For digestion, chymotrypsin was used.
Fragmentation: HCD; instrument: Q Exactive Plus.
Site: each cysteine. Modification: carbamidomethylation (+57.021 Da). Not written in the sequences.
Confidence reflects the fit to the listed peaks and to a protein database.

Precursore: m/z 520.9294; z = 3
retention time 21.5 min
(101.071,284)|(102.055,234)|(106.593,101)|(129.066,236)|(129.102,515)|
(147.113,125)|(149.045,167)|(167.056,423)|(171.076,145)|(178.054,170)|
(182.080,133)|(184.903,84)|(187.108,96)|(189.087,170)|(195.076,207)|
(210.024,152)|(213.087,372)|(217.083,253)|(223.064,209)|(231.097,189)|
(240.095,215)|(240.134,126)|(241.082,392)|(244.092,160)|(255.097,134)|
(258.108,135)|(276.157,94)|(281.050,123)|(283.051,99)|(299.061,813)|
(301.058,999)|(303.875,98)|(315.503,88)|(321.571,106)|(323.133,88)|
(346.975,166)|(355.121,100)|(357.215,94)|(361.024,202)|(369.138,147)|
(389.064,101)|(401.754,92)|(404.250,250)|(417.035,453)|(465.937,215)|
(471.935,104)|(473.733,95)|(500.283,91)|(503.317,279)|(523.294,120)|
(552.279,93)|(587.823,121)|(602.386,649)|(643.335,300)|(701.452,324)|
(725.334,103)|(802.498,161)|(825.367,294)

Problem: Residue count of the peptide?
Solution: It contains 13 residues.

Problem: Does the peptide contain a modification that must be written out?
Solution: None to report.

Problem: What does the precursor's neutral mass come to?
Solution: That works out to 1559.766 Da: (m/z − 1.00728) × 3.

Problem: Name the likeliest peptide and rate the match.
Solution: EEQENETVVVKEK
Estimated probability: 99%

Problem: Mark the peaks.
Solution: 147.113: y1; 276.157: y2; 404.250: y3; 503.317: y4; 602.386: y5; 701.452: y6; 802.498: y7; 401.754: y7 2+; 523.294: y9 2+; 587.823: y10 2+; 129.102: y1-H2O; 643.335: y11-NH3 2+; 241.082: b2-H2O; 369.138: b3-H2O; 102.055: a1; 231.097: a2; 357.215: internal-VKE; 101.071: imm(Q)

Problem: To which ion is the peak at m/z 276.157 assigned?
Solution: The signal at m/z 276.157 is annotated y2: the last 2 residues (EK), charge 1+.

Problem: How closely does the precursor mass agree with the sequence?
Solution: Calculated m/z 520.9299 implies an error of -1.0 ppm.